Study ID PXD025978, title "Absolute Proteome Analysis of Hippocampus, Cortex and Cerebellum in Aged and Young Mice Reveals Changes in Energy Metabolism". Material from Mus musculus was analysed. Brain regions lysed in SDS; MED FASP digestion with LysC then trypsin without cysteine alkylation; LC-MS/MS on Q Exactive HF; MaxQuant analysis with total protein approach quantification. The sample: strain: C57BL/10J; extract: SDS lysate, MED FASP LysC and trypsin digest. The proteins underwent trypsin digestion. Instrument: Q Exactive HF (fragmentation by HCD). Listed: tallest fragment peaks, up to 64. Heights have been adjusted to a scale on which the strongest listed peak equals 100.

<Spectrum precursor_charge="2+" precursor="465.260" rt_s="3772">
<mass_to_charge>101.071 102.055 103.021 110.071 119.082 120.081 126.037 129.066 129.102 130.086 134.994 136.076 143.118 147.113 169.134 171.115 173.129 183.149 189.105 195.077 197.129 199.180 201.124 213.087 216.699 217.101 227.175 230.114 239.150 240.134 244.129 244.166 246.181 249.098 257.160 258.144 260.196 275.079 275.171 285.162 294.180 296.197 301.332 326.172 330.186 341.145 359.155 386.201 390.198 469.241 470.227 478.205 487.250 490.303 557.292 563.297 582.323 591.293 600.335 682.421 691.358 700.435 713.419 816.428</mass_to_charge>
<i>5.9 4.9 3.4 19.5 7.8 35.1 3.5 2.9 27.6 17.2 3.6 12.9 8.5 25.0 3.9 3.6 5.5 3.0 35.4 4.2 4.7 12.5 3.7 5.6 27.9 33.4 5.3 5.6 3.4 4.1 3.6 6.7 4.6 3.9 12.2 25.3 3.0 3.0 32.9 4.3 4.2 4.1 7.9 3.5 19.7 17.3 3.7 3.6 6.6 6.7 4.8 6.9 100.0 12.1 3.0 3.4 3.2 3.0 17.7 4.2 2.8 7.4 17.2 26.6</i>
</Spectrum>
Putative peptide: ICLLPDQK (high)
PTMs: none
Theoretical neutral mass: 928.5052 Da
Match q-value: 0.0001
From protein: Synaptotagmin-17 (Syt17, Q920M7)
Protein positions: 229-236
Measured neutral mass: 928.505 Da
Annotated peaks:
ion	m/z
imm Q	101.07
y1-H2O+	129.10
y1-NH3+	130.09
y1+	147.11
a2+	189.11
int LL-CO	199.18
int PD	213.09
b2+	217.10
int LL	227.18
y4++	244.13
y2-H2O+	257.16
y2-NH3+	258.14
y2+	275.17
int LPD	326.17
b3+	330.19
int PDQ	341.15
y3+	390.20
y4-H2O+	469.24
y4-NH3+	470.23
y4+	487.25
y5-H2O+	582.32
y5+	600.34
y6+	713.42
y7+	816.43